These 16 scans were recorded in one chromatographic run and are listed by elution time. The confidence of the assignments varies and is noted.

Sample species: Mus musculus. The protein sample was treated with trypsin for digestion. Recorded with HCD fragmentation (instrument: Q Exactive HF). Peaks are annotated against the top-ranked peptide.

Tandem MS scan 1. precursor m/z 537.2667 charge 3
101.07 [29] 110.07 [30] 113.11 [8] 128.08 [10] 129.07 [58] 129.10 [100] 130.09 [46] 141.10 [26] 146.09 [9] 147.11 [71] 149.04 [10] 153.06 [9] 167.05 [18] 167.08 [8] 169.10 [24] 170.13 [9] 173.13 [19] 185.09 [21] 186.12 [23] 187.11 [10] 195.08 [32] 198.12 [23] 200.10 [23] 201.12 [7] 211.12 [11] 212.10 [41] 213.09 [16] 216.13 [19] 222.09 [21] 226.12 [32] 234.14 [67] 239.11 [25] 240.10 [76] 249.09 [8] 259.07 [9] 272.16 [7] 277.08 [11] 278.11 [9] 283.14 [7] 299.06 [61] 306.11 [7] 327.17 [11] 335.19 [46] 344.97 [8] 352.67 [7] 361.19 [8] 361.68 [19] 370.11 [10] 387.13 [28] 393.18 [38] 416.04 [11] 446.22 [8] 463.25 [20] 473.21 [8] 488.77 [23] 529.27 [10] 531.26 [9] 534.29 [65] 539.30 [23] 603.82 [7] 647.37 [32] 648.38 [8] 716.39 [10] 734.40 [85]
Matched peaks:
101.07: a1
129.10: y1-H2O
130.09: y1-NH3
147.11: y1
173.13: int. SL-CO
200.10: int. AQ
201.12: int. SL
216.13: y2-H2O
234.14: y2
239.11: b2-H2O
240.10: b2-NH3
249.09: int. M[Oxidation]E-CO
259.07: int. M[Oxidation]E-H2O
272.16: int. SLA
277.08: int. M[Oxidation]E
335.19: y3
387.13: b3-NH3
446.22: y4-NH3
463.25: y4
473.21: b8-H2O++
488.77: y9++
531.26: precursor-H2O+++
534.29: y5
539.30: y10++
603.82: y11++
647.37: y6
716.39: y7-H2O
734.40: y7
Proposed sequence: QQM[Oxidation]ETGK[Carbamidomethyl]SLAQTSK
Probability: 75%
Lower-ranked matches: anything else - 25%

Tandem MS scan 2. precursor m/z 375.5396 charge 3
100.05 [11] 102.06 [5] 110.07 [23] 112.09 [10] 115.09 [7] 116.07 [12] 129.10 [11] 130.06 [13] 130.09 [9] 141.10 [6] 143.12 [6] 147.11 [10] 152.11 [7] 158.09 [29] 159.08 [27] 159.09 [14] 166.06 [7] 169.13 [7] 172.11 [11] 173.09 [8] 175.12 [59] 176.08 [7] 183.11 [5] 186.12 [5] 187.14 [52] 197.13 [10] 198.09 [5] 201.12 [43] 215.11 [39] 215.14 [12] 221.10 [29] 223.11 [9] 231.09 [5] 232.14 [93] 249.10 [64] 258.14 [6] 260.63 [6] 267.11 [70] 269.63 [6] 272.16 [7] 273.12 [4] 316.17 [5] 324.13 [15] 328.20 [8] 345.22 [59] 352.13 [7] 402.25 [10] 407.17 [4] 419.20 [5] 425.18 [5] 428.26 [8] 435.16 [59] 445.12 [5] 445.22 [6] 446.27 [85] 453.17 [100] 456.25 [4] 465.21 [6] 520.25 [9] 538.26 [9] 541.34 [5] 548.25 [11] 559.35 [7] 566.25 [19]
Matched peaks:
102.06: a1
110.07: Imm-H
112.09: Imm-R-NH3
158.09: y1-NH3
175.12: y1
187.14: int. LT-CO
197.13: int. LT-H2O
215.11: y2-NH3
215.14: int. LT
232.14: y2
249.10: b2-H2O
267.11: b2
272.16: int. TIG
324.13: int. HE[Carbamidomethyl]
328.20: y3-NH3
345.22: y3
425.18: a3
428.26: y4-H2O
435.16: b3-H2O
446.27: y4
453.17: b3
538.26: a4
541.34: y5-H2O
548.25: b4-H2O
559.35: y5
566.25: b4
Proposed sequence: EHE[Carbamidomethyl]LLTIGR
Probability: 55%
Lower-ranked matches: EH[Carbamidomethyl]ELLTIGR - 10%; E[Carbamidomethyl]HELLTIGR - 5%; anything else - 30%

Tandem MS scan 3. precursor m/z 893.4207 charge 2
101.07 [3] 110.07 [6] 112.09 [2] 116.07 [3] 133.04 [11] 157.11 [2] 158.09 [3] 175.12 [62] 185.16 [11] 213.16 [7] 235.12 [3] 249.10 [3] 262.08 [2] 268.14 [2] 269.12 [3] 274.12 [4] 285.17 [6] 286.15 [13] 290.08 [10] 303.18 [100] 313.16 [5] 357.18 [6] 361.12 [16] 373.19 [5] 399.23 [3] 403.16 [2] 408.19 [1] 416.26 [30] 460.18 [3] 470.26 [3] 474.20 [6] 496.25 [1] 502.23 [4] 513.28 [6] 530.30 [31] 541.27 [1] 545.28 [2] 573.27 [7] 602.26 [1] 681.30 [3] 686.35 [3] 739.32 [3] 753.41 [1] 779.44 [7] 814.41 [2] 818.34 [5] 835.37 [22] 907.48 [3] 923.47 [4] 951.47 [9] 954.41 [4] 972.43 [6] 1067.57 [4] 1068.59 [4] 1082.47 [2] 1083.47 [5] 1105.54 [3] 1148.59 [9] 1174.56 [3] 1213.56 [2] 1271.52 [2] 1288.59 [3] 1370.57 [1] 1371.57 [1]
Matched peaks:
101.07: Imm-Q
110.07: Imm-H
112.09: Imm-R-NH3
133.04: Imm-C(cam)
157.11: y1-H2O
158.09: y1-NH3
175.12: y1
185.16: a2
213.16: b2
235.12: int. HP
262.08: int. C[Carbamidomethyl]E-CO
274.12: int. LC[Carbamidomethyl]
285.17: y2-H2O
286.15: y2-NH3
290.08: int. C[Carbamidomethyl]E
303.18: y2
361.12: int. C[Carbamidomethyl]EA
373.19: b3
399.23: y3-NH3
403.16: int. LC[Carbamidomethyl]E
416.26: y3
474.20: int. LC[Carbamidomethyl]EA
502.23: b4
513.28: y4-NH3
530.30: y4
545.28: a5
573.27: b5
681.30: y5
686.35: b6
814.41: b7
818.34: y7-NH3
835.37: y7
923.47: a8
951.47: b8
972.43: y8
1083.47: y9-NH3
1105.54: b10
1213.56: y10
1370.57: b12
1371.57: b12 13C
Proposed sequence: VLC[Carbamidomethyl]EALQHPGC[Trioxidation]NIQR
Probability: 90%
Theoretical neutral mass: 1784.8298 Da
Taxon: Mus musculus
Residues whose order the peaks leave open: V1-L2, P9-G10

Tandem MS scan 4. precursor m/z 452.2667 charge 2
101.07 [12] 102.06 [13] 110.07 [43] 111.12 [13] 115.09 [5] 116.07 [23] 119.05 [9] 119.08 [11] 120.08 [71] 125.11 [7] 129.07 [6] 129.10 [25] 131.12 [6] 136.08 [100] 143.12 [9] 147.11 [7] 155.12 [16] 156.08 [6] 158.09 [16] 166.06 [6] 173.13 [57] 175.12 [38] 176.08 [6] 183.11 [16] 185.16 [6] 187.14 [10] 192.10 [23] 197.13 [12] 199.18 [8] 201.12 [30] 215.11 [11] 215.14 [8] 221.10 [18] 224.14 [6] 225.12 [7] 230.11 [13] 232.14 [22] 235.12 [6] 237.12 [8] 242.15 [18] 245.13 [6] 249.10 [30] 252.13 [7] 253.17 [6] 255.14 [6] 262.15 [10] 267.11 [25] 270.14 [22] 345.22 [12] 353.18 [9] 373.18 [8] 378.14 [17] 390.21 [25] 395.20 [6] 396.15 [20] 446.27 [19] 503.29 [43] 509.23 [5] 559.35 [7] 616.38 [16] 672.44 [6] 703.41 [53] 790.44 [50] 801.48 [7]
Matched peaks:
101.07: Imm-Q
158.09: y1-NH3
173.13: a2
175.12: y1
183.11: b2-H2O
201.12: b2
245.13: y2-NH3
262.15: y2
270.14: b3-H2O
373.18: y3-NH3
390.21: y3
503.29: y4
616.38: y5
703.41: y6
790.44: y7
Proposed sequence: LSSLLQSR
Probability: 99%
Theoretical neutral mass: 902.5185 Da
Taxon: Mus musculus
Residues whose order the peaks leave open: none

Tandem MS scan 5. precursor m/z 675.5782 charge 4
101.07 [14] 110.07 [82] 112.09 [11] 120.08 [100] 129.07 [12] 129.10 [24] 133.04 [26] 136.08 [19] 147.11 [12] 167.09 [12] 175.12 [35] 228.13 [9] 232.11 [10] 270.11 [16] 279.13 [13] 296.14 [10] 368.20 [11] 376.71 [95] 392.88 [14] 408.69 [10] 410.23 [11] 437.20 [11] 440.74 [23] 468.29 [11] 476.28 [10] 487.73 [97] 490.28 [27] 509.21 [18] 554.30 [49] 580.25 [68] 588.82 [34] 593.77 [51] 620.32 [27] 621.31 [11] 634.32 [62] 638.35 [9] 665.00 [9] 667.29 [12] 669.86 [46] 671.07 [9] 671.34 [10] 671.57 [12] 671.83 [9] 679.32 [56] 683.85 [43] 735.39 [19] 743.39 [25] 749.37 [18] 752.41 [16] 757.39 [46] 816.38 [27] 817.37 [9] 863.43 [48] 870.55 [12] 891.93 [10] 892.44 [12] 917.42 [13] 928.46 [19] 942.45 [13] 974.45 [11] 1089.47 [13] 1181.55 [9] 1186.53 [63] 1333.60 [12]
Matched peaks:
101.07: Imm-Q
110.07: Imm-H
112.09: Imm-R-NH3
120.08: Imm-F
133.04: Imm-C(cam)
175.12: y1
228.13: int. QV
270.11: int. PD[Carbamidomethyl]
368.20: b7-NH3++
376.71: b7++
408.69: y7++
410.23: b4-NH3
440.74: b8++
490.28: b9++
509.21: y4
554.30: b10++
580.25: y5
593.77: y10++
634.32: b11++
671.07: precursor-H2O++++
679.32: y6
683.85: b12++
735.39: b7-NH3
752.41: b7
757.39: b13++
816.38: y7
891.93: b15++
892.44: b15++ 13C
917.42: y8
942.45: b16++
974.45: y16++
1089.47: y9
1186.53: y10
1333.60: y11
Proposed sequence: RGGRPLDQVQC[Carbamidomethyl]VFPD[Carbamidomethyl]THVAC[Carbamidomethyl]SSR
Probability: 70%
Lower-ranked matches: anything else - 30%

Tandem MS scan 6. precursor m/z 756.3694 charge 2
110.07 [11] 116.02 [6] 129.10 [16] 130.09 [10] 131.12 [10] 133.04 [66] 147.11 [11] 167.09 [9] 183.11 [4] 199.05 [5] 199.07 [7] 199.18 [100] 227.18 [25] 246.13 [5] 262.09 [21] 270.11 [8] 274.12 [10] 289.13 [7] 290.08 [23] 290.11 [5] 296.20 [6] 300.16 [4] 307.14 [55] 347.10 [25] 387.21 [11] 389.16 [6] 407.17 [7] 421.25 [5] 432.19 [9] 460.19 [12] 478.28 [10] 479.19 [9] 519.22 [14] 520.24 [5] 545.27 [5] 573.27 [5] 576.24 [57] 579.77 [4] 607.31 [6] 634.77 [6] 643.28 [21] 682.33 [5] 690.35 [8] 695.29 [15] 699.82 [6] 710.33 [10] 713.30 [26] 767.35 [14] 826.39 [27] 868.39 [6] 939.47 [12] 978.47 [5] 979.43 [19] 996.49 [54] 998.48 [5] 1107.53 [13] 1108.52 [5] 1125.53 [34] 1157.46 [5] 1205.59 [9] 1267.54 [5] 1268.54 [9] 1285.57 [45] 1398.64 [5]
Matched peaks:
110.07: Imm-H
129.10: y1-H2O
130.09: y1-NH3
133.04: Imm-C(cam)
147.11: y1
199.18: a2
227.18: b2
246.13: int. LC[Carbamidomethyl]-CO
262.09: int. C[Carbamidomethyl]E-CO
270.11: int. PD[Carbamidomethyl]
274.12: int. LC[Carbamidomethyl]
289.13: y2-H2O
290.08: int. C[Carbamidomethyl]E
290.11: y2-NH3
300.16: int. EGL
307.14: y2
347.10: int. C[Carbamidomethyl]EG
387.21: b3
407.17: int. HPD[Carbamidomethyl]
421.25: int. GLLH
460.19: int. LC[Carbamidomethyl]EG
479.19: y3
545.27: a5
573.27: b5
576.24: y4
634.77: y10-NH3++
643.28: y10++
695.29: y5-H2O
699.82: y11++
713.30: y5
826.39: y6
939.47: y7
978.47: y8-H2O
996.49: y8
1107.53: y9-H2O
1108.52: y9-NH3
1125.53: y9
1205.59: b10
1268.54: y10-NH3
1285.57: y10
1398.64: y11
Proposed sequence: LLC[Carbamidomethyl]EGLLHPD[Carbamidomethyl]C[Carbamidomethyl]K
Probability: 70%
Lower-ranked matches: anything else - 30%

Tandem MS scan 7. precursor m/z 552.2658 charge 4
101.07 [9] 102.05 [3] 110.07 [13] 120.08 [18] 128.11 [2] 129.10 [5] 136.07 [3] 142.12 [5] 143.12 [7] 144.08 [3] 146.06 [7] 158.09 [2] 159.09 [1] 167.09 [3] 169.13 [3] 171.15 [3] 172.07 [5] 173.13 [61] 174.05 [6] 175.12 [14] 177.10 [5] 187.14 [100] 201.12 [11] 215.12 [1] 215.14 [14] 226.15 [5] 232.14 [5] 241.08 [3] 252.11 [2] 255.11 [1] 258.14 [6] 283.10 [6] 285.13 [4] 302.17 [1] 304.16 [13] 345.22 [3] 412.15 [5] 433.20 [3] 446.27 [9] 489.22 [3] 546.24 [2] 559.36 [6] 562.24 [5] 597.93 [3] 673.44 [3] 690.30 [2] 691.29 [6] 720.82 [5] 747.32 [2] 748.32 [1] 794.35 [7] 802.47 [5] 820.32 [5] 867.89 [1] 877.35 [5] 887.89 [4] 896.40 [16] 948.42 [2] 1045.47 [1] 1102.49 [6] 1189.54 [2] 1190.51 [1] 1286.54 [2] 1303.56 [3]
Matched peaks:
102.05: Imm-E
110.07: Imm-H
120.08: Imm-F
158.09: y1-NH3
173.13: int. LS-CO
175.12: y1
187.14: a2
201.12: int. LS
215.14: b2
252.11: int. HN
258.14: int. SLG
285.13: int. FH
302.17: b3
304.16: y2
433.20: y3
489.22: int. GFFH
546.24: int. FFHN
562.24: y4
597.93: y14+++
691.29: y5
720.82: y11++
794.35: y12++
820.32: y6
867.89: y13++
887.89: y14-NH3++
896.40: y14++
1102.49: y8
1189.54: y9
1286.54: y10-NH3
1303.56: y10
Proposed sequence: TLSLGFFHNSPK[Carbamidomethyl]EEEEER
Probability: 40%
Lower-ranked matches: TLSLGFFHNSPKE[Carbamidomethyl]EEEER - 25%; TLSLGFFHNSPKEE[Carbamidomethyl]EEER - 5%; anything else - 30%

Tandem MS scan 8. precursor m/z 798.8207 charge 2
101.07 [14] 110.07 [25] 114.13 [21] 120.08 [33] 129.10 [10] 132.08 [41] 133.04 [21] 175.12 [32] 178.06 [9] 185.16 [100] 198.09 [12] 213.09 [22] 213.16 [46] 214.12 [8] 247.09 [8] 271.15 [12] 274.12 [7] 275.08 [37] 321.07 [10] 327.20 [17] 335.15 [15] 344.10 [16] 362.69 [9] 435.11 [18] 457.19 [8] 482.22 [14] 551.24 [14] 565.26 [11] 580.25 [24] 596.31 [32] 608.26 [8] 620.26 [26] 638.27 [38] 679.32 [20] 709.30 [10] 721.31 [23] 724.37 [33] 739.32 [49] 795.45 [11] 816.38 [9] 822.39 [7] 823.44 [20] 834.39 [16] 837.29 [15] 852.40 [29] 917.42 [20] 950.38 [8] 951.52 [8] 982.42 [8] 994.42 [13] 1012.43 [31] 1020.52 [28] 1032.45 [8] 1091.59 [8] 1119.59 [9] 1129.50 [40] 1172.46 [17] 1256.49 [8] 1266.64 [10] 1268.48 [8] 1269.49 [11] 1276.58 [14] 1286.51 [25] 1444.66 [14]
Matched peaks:
120.08: Imm-F
133.04: Imm-C(cam)
175.12: y1
185.16: a2
213.16: b2
327.20: b3
335.15: y2
435.11: int. NC[Carbamidomethyl]C[Carbamidomethyl]
482.22: y3
551.24: y4-H3PO4
638.27: y5-H3PO4
739.32: y6-H3PO4
837.29: y6
852.40: y7-H3PO4
950.38: y7
1012.43: y8-H3PO4
1172.46: y9-H3PO4
1286.51: y10-H3PO4
Proposed sequence: LVNC[Carbamidomethyl]C[Carbamidomethyl]LTSS[Phospho]FC[Carbamidomethyl]R
Probability: 95%
Theoretical neutral mass: 1595.6296 Da
Taxon: Mus musculus
Residues whose order the peaks leave open: L1-V2, T7-S9

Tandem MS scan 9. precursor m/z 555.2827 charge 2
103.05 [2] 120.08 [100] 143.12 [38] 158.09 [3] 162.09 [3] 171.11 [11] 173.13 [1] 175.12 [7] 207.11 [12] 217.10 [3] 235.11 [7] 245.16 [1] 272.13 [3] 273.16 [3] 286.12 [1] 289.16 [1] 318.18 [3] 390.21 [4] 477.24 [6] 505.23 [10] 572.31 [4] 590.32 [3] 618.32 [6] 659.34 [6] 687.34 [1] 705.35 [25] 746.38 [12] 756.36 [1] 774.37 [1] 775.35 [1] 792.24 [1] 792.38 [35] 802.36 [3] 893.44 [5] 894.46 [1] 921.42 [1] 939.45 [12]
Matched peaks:
120.08: Imm-F
143.12: a2
158.09: y1-NH3
171.11: b2
175.12: y1
207.11: int. FS-CO
217.10: int. FS-H2O
235.11: int. FS
272.13: y2-NH3
289.16: y2
318.18: b3
390.21: y3
505.23: y4
618.32: y5
687.34: y6-H2O
705.35: y6
774.37: y7-H2O
775.35: y7-NH3
792.38: y7
939.45: y8
Proposed sequence: GLFSSLS[Formyl]TNR
Probability: 45%
Lower-ranked matches: GLFSS[Formyl]LSTNR - 40%; anything else - 15%
Taxon: Mus musculus

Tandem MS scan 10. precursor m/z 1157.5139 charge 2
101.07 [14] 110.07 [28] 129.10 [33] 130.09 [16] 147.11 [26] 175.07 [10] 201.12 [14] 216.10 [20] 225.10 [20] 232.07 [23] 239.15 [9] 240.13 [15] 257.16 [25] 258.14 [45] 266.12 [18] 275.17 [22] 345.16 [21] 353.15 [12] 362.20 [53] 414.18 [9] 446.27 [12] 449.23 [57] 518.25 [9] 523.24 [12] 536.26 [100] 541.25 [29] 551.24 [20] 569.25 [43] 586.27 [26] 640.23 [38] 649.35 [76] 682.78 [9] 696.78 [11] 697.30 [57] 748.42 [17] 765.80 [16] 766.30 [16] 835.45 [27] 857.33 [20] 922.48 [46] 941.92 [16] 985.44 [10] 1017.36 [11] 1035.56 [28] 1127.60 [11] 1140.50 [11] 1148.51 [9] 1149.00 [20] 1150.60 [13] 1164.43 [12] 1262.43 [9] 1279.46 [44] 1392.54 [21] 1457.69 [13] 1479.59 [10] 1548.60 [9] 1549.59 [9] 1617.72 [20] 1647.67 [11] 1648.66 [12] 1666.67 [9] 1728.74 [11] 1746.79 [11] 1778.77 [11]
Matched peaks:
101.07: Imm-Q
110.07: Imm-H
129.10: y1-H2O
130.09: y1-NH3
147.11: y1
175.07: int. SS
201.12: int. LS
216.10: int. SQ
225.10: int. SH
232.07: b2
257.16: y2-H2O
258.14: y2-NH3
266.12: int. HQ
275.17: y2
345.16: b3
353.15: int. SHQ
362.20: y3
414.18: b4-H2O
449.23: y4
518.25: y5-H2O
536.26: y5
541.25: a5
551.24: b5-H2O
569.25: b5
640.23: b10++
649.35: y6
696.78: b11++
697.30: b6
748.42: y7
835.45: y8
857.33: b7
922.48: y9
941.92: y16++
985.44: y17++
1017.36: b8
1035.56: y10
1148.51: precursor-H2O++
1149.00: precursor-NH3++
1150.60: y11
1164.43: b9
1262.43: b10-NH3
1279.46: b10
1392.54: b11
1457.69: y13
1548.60: b13-H2O
1549.59: b13-NH3
1617.72: y14
1647.67: b14-H2O
1648.66: b14-H2O 13C
1728.74: y15-NH3
1778.77: b15
Proposed sequence: C[Propionamide]GLSHQC[Carbamidomethyl]C[Carbamidomethyl]FDISSVLSSSQK
Probability: 75%
Lower-ranked matches: anything else - 25%

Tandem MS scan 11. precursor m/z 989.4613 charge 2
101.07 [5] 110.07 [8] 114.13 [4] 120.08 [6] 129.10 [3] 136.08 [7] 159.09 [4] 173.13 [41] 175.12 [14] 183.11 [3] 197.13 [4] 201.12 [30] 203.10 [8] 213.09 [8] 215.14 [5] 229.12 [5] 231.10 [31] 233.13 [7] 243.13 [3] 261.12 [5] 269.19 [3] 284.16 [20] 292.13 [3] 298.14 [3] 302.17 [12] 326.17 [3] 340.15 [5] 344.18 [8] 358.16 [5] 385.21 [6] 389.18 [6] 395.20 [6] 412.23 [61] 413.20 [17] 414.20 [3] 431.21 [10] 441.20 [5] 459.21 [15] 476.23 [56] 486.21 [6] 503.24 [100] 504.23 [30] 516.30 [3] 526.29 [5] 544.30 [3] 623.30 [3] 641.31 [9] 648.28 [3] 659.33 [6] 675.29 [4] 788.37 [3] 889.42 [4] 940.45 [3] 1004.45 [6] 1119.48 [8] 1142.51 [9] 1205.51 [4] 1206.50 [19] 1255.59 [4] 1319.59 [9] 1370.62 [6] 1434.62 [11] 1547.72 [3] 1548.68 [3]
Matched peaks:
173.13: a2
175.12: y1
183.11: b2-H2O
197.13: int. LT-H2O
201.12: b2
203.10: int. TE-CO
213.09: int. DP
215.14: int. LT
229.12: int. LD
231.10: int. TE
243.13: int. EL
284.16: b3-H2O
302.17: b3
326.17: int. LTE-H2O
340.15: int. ELD-H2O
344.18: int. LTE
358.16: int. ELD
412.23: y4-CH4SO
431.21: b4
459.21: y4-NH3
476.23: y4
516.30: a5
526.29: b5-H2O
544.30: b5
641.31: b6-H2O
648.28: y6
659.33: b6
940.45: y9-CH4SO
1004.45: y9
1119.48: y10
1142.51: y11-CH4SO
1206.50: y11
1255.59: y12-CH4SO
1319.59: y12
1370.62: b13-NH3
1434.62: y13
1547.72: y14
Proposed sequence: SLTELDLSDNT[Formyl]LGDPGM[Oxidation]R
Probability: 75%
Lower-ranked matches: SLTELDLSDNT[Formyl]LGDP[Oxidation]GMR - 10%; anything else - 15%
Taxon: Mus musculus

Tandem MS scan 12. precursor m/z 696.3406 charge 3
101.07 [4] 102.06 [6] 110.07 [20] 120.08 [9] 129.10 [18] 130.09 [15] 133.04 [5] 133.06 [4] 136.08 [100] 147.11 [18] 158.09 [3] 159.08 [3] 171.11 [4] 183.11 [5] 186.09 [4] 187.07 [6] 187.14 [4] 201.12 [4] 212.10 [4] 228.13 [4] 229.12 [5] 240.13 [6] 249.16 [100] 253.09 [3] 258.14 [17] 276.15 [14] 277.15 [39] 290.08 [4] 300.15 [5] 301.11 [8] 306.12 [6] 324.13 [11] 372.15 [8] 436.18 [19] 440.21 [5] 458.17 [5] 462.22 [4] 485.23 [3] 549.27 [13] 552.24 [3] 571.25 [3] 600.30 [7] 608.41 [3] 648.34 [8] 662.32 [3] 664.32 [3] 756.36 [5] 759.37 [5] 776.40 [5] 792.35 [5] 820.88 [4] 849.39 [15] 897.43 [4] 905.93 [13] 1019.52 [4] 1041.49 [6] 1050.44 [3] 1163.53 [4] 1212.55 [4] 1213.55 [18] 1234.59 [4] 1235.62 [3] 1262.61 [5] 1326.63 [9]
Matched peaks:
101.07: Imm-Q
102.06: Imm-E
129.10: y1-H2O
130.09: y1-NH3
133.04: Imm-C(cam)
136.08: Imm-Y
147.11: y1
158.09: int. NA-CO
159.08: int. GE-CO
171.11: int. IG
186.09: int. NA
187.07: int. GE
228.13: int. VQ
249.16: a2
258.14: y2-H2O
276.15: y2
277.15: b2
290.08: int. C[Carbamidomethyl]E
300.15: int. IGE
301.11: int. GEN
372.15: int. GENA
436.18: y3
549.27: y4
648.34: y5
756.36: y14++
759.37: y6-NH3
776.40: y6
820.88: y15++
849.39: y16++
905.93: y17++
1019.52: y9
1212.55: b12
1213.55: y11
1326.63: y12
Proposed sequence: LYIGENALGDSGVQVLC[Carbamidomethyl]EK with a sodium ion in place of a proton (+21.982 Da) (unlocalised)
Probability: 90%
Taxon: Mus musculus

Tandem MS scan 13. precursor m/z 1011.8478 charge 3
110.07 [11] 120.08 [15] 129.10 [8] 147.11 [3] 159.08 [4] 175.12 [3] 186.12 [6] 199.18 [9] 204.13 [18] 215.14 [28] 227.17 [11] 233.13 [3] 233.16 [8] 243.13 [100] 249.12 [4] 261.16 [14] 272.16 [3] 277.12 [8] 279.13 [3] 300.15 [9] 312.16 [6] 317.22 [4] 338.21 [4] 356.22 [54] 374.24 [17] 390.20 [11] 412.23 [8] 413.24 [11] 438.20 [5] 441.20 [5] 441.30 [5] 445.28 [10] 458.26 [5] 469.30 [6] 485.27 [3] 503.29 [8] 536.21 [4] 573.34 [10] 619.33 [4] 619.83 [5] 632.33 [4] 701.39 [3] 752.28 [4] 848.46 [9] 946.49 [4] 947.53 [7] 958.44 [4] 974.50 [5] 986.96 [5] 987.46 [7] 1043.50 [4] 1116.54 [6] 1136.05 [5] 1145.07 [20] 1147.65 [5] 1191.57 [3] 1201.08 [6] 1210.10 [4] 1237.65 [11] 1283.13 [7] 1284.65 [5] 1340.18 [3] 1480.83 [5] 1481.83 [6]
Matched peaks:
110.07: Imm-H
120.08: Imm-F
129.10: y1-H2O
147.11: y1
186.12: y2-H2O
199.18: int. LL-CO
204.13: y2
215.14: a2
227.17: int. LL
233.16: int. LF-CO
243.13: b2
249.12: int. FE-CO
261.16: int. LF
277.12: int. FE
317.22: y3
338.21: b3-H2O
356.22: b3
374.24: y4
390.20: int. LFE
441.30: a4
445.28: y5
469.30: b4
503.29: int. ELLF
573.34: y7
701.39: y8
848.46: y9
947.53: y10
974.50: y19++
1136.05: y22-H2O++
1145.07: y22++
1147.65: y12
1201.08: y23-NH3++
1283.13: y24++
1480.83: y15
1481.83: y15 13C
Proposed sequence: LELLFEPEDGH[Carbamidomethyl]SEPVHTVVFQGAAGIGK
Probability: 35%
Lower-ranked matches: LELLFEPEDGHSE[Carbamidomethyl]PVHTVVFQGAAGIGK - 30%; anything else - 35%

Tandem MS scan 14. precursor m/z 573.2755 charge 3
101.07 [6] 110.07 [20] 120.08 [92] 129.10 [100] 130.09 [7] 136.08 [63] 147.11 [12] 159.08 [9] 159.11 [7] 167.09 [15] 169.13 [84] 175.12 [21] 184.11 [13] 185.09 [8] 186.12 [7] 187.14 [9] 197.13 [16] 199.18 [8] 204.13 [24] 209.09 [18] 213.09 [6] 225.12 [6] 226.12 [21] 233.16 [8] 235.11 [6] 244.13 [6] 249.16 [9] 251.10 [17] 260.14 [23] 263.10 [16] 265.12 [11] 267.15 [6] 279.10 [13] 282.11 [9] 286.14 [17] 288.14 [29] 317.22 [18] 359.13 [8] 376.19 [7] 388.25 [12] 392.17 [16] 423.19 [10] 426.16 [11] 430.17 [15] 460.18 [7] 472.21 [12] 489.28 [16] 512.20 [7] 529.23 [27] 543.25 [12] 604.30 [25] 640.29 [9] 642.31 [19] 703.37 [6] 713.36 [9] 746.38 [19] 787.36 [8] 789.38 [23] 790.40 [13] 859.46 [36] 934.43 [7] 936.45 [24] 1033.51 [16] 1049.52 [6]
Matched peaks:
110.07: Imm-H
120.08: Imm-F
136.08: Imm-Y
175.12: y1
226.12: b2-H2O
244.13: b2
265.12: y3++
426.16: int. FDY
512.20: y3-NH3
529.23: y3
642.31: y4
789.38: y5
936.45: y6
1049.52: y7
Proposed sequence: DKFDYLFFIH[Carbamidomethyl]C[Carbamidomethyl]R
Probability: 75%
Lower-ranked matches: anything else - 25%

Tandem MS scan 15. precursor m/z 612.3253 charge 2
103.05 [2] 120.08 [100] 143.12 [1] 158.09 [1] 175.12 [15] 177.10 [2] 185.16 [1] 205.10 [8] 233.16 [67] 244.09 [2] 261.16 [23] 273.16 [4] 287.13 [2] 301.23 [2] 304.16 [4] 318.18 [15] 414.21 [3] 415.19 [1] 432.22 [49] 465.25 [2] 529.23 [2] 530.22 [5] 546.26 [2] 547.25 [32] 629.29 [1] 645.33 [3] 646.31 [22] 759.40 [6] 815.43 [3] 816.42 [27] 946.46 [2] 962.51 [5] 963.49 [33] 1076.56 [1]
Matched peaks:
120.08: Imm-F
158.09: y1-NH3
175.12: y1
177.10: int. FG-CO
205.10: int. FG
233.16: a2
244.09: int. N[Deamidated]Q
261.16: b2
287.13: y2-NH3
304.16: y2
318.18: int. LFG
414.21: y3-H2O
415.19: y3-NH3
432.22: y3
465.25: b4
529.23: y4-H2O
530.22: y4-NH3
547.25: y4
629.29: y5-NH3
646.31: y5
759.40: y6
816.42: y7
946.46: y8-NH3
963.49: y8
1076.56: y9
Proposed sequence: FLFGLVN[Deamidated]QER
Probability: 98%
Theoretical neutral mass: 1222.6346 Da
Taxon: Mus musculus
Residues whose order the peaks leave open: none

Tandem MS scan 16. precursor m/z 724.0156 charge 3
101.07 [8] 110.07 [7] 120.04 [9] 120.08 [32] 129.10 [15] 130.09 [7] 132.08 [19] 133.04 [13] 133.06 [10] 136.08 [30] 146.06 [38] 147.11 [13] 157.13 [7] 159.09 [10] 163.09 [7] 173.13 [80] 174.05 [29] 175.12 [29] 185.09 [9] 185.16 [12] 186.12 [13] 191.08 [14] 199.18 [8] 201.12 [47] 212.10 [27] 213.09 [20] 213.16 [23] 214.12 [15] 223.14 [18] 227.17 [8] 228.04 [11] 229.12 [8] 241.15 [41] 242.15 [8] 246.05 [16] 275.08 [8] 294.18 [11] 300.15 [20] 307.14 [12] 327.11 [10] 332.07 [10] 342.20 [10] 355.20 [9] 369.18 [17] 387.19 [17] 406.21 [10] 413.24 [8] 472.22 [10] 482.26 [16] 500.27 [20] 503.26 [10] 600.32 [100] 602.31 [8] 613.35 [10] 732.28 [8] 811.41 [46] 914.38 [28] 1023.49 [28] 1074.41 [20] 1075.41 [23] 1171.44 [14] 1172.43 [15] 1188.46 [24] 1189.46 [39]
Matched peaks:
129.10: y1-H2O
130.09: y1-NH3
133.04: Imm-C(cam)
147.11: y1
159.09: Imm-W
173.13: a2
201.12: b2
294.18: int. PPV
300.15: int. LAD
307.14: y2
342.20: int. DLI
369.18: b4-H2O
387.19: b4
406.21: y3
413.24: int. LADL
482.26: b5-H2O
500.27: b5
503.26: y4
600.32: y5
613.35: b6
811.41: y7
1023.49: y9
Proposed sequence: SLADLIVSC[Carbamidomethyl]WPDPNPPVC[Carbamidomethyl]K at M+2
Probability: 90%
Theoretical neutral mass: 2167.0442 Da
Taxon: Mus musculus
Residues whose order the peaks leave open: S1-L2, A3-D4, V7-W10, P11-D12, P13-N14